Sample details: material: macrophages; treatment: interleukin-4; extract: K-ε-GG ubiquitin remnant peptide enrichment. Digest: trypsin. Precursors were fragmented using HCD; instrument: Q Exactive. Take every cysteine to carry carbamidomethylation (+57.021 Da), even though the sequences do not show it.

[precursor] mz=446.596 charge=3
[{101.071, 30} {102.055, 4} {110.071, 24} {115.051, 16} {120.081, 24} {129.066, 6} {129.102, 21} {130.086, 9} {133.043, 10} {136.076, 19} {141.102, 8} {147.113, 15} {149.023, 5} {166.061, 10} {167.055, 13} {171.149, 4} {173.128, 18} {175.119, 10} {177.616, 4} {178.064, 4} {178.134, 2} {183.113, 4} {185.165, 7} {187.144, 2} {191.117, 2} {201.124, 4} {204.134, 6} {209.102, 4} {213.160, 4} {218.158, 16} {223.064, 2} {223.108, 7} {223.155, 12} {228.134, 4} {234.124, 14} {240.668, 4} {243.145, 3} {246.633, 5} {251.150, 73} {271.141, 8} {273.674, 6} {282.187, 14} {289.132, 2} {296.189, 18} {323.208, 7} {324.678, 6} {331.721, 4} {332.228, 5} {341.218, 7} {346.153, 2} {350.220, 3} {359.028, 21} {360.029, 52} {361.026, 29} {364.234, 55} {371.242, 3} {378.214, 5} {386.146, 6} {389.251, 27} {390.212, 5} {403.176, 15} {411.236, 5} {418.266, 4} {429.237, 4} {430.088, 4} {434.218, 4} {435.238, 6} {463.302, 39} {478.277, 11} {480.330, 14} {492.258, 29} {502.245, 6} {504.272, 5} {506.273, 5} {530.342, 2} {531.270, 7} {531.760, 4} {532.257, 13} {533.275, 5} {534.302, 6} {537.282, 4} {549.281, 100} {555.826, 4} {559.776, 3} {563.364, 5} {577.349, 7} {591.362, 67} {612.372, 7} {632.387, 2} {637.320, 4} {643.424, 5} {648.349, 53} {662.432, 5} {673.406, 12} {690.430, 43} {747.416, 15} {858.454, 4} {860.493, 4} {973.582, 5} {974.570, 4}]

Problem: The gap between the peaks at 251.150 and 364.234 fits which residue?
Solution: A gap of 113.084 fits leucine or isoleucine (L/I), residue mass 113.084.

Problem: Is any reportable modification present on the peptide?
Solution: Yes, namely a diglycine remnant of ubiquitin on K9.

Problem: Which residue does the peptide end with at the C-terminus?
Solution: Lysine, symbol K.

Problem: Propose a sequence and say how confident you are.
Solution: LHIVQVVCK[+114.0429]K
Chance of being right: 99%
Alternatives: none in contention

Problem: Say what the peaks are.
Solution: 101.071 is immonium Q, 110.071 is immonium H, 129.102 is y(1)-H2O, 130.086 is y(1)-NH3, 133.043 is immonium C(cam), 147.113 is y(1), 185.165 is internal IV-CO, 213.160 is internal IV, 223.155 is a(2), 228.134 is internal VQ, 251.150 is b(2), 324.678 is y(4)^2+, 341.218 is internal IVQ, 350.220 is internal HIV, 364.234 is b(3), 371.242 is y(2)-H2O, 389.251 is y(2), 403.176 is internal CK[+114.0429], 463.302 is b(4), 478.277 is internal HIVQ, 502.245 is internal VCK[+114.0429], 531.270 is y(3)-H2O, 532.257 is y(3)-NH3, 549.281 is y(3), 563.364 is a(5), 591.362 is b(5), 648.349 is y(4), 662.432 is a(6), 673.406 is b(6)-NH3, 690.430 is b(6), 747.416 is y(5), 858.454 is y(6)-NH3

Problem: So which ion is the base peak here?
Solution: The ion at m/z 549.281 is y(3), corresponding to the last 3 residues (CKK), charge 1+.

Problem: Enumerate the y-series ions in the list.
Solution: y1, y2, y3, y4 and y5.

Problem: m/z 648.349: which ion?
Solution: The peak at m/z 648.349 is y(4): the last 4 residues (VCKK), charge 1+.